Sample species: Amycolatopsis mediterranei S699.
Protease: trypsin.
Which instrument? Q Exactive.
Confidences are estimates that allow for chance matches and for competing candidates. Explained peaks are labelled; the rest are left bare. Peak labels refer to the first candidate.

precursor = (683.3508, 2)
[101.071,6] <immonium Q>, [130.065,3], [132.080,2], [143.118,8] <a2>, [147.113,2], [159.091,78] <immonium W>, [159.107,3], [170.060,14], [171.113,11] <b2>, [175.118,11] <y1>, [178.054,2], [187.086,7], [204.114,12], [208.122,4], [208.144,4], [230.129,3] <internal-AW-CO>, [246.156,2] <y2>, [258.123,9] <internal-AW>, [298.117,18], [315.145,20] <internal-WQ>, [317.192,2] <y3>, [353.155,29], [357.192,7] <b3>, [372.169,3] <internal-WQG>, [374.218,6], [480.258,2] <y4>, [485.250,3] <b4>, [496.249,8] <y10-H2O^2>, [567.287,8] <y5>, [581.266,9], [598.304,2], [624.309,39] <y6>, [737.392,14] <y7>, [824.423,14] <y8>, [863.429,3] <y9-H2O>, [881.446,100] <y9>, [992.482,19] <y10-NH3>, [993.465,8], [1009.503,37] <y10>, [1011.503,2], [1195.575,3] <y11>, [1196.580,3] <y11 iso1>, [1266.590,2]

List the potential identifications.
VAWQGSIGSYAAR - 99%

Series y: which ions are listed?
y1, y2, y3, y4, y5, y6, y7, y8, y9, y10 and y11.